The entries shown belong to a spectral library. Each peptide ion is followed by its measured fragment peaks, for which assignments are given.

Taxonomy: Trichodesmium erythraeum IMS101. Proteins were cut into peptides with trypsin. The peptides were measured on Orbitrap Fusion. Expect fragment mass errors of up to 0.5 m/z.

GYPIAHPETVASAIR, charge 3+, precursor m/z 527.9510
m=136.2;h=44 <Imm-Y>
m=175.2;h=9 <y1>
m=181.2;h=9
m=183.2;h=27
m=193.1;h=48 <a2>
m=197.2;h=9
m=199.2;h=9
m=207.1;h=9
m=209.1;h=11
m=211.2;h=16
m=227.1;h=10
m=228.2;h=6
m=235.1;h=10
m=244.2;h=12
m=282.2;h=9
m=303.2;h=7
m=322.2;h=6
m=323.2;h=7
m=324.2;h=6
m=350.2;h=15 <y7-H2O++>
m=359.2;h=6
m=364.7;h=8
m=391.2;h=16
m=405.2;h=8
m=419.2;h=23
m=446.3;h=19 <y4>
m=472.2;h=10 <y9++>
m=478.8;h=13
m=479.3;h=8
m=517.3;h=34 <y5>
m=518.3;h=11 <y5 13C>
m=520.2;h=11
m=531.8;h=9 <y10-H2O++>
m=532.3;h=7
m=540.8;h=10 <y10++>
m=541.2;h=7
m=576.3;h=6 <y11++>
m=608.3;h=6
m=616.4;h=13 <y6>
m=632.8;h=8
m=633.3;h=29 <y12++>
m=634.3;h=7
m=681.4;h=15
m=681.8;h=19 <y13++>
m=709.3;h=14
m=715.4;h=7
m=717.4;h=27 <y7>
m=718.4;h=11 <y7 13C>
m=728.4;h=16
m=729.4;h=10
m=746.4;h=58
m=747.4;h=20
m=822.4;h=16
m=827.4;h=8
m=828.4;h=11 <y8-H2O>
m=846.5;h=11 <y8>
m=859.5;h=19
m=860.5;h=7
m=893.4;h=7
m=943.5;h=100 <y9>
m=944.5;h=49 <y9 13C>
m=945.5;h=7
m=956.5;h=8
m=1151.6;h=7 <y11>
Confidence in the match: secure

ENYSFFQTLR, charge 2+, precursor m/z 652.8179
m=129.2;h=24
m=136.1;h=50 <Imm-Y>
m=147.1;h=14
m=157.0;h=14 <y1-H2O>
m=173.1;h=25
m=175.0;h=27 <y1>
m=185.1;h=14
m=187.1;h=12
m=199.1;h=25
m=201.1;h=35
m=202.2;h=10
m=207.1;h=10
m=209.1;h=18
m=213.1;h=16
m=215.1;h=11
m=226.0;h=41 <b2-H2O>
m=227.1;h=17
m=233.2;h=12
m=243.1;h=13
m=244.1;h=26 <b2>
m=286.2;h=14
m=288.2;h=11 <y2>
m=301.2;h=22
m=338.2;h=14
m=344.1;h=17
m=354.1;h=11
m=355.1;h=16
m=361.2;h=18
m=375.2;h=13
m=389.2;h=26 <b3-H2O or y3>
m=400.1;h=13
m=401.2;h=12
m=432.1;h=13
m=437.3;h=11
m=441.2;h=21
m=442.2;h=13
m=449.1;h=14
m=458.2;h=26
m=459.2;h=19
m=476.1;h=12 <b4-H2O>
m=482.1;h=25
m=494.3;h=14 <b4>
m=506.2;h=11
m=513.2;h=11
m=517.3;h=36 <y4>
m=518.3;h=14 <y4 13C>
m=533.2;h=11
m=549.3;h=11
m=561.6;h=10
m=581.3;h=11
m=613.8;h=11
m=645.3;h=14
m=664.4;h=87 <y5>
m=665.4;h=19 <y5 13C>
m=727.4;h=11
m=811.4;h=72 <y6>
m=812.5;h=30 <y6 13C>
m=868.4;h=11
m=880.5;h=11
m=898.5;h=100 <y7>
m=899.4;h=41 <y7 13C>
m=989.5;h=10
m=1061.5;h=46 <y8>
m=1062.4;h=33 <y8 13C>
Confidence in the match: secure

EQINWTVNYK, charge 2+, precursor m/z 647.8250
m=129.2;h=51
m=130.3;h=19
m=136.1;h=14 <Imm-Y>
m=143.1;h=55
m=147.1;h=42 <y1>
m=159.1;h=15 <Imm-W>
m=171.1;h=30
m=173.2;h=18
m=183.2;h=16
m=186.1;h=15
m=201.1;h=34
m=212.1;h=16
m=228.2;h=24
m=229.1;h=18
m=230.1;h=15
m=240.1;h=87 <b2-H2O>
m=241.1;h=31
m=244.1;h=46
m=258.1;h=47 <b2>
m=273.2;h=20
m=286.1;h=52
m=301.2;h=18
m=310.1;h=35 <y2>
m=315.2;h=19
m=325.2;h=18
m=341.2;h=21
m=353.1;h=23 <b3-H2O>
m=384.2;h=19
m=407.1;h=26 <y3-NH3>
m=410.2;h=32
m=414.2;h=16
m=422.2;h=17
m=424.2;h=88 <y3>
m=425.3;h=19 <y3 13C>
m=428.3;h=100
m=460.3;h=16
m=483.3;h=15
m=523.3;h=48 <y4>
m=524.2;h=16 <y4 13C>
m=624.3;h=75 <y5>
m=625.3;h=24 <y5 13C>
m=638.4;h=44
m=715.3;h=21
m=725.4;h=19
m=761.3;h=17
m=781.4;h=33
m=782.4;h=72
m=810.4;h=62 <y6>
m=811.4;h=17 <y6 13C>
m=862.4;h=25
m=863.4;h=17
m=880.4;h=18
m=881.4;h=19
m=897.4;h=59
m=907.4;h=20
m=924.5;h=45 <y7>
m=925.4;h=27 <y7 13C>
m=975.5;h=13
m=995.5;h=20
m=996.4;h=24
m=1010.5;h=21
m=1037.5;h=31 <y8>
m=1038.5;h=17 <y8 13C>
m=1125.5;h=33
Confidence in the match: secure